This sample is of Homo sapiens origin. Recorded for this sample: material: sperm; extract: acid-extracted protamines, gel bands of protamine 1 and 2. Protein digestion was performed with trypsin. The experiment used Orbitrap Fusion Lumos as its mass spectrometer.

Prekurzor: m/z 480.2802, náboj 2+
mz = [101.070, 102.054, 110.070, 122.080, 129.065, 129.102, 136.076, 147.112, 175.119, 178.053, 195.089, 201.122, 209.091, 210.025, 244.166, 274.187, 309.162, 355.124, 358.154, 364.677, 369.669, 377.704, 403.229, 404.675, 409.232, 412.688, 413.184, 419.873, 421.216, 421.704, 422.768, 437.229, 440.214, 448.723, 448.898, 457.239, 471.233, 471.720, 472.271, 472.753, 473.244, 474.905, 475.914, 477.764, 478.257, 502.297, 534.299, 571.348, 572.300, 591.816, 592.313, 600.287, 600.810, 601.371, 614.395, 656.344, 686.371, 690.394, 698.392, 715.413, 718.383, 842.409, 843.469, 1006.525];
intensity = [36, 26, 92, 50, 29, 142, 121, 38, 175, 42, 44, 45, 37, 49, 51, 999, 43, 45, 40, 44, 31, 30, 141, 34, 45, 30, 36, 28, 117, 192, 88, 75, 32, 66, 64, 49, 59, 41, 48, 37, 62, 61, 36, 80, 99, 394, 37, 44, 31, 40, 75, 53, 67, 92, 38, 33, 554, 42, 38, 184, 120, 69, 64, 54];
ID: TLDKLDVR - 90%
Modified residues: none
Formula: C41H74N12O14
Calculated mass: 958.5447 Da
Precursor error: +1.1 ppm
Matched intensity: 38%
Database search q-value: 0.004
Taxon: Homo sapiens
Neutral mass: 958.546 Da
Order not shown by the fragments: T1-K4
Peak identities:
- 175.119: y1
- 274.187: y2
- 502.297: y4
- 571.348: b5
- 686.371: b6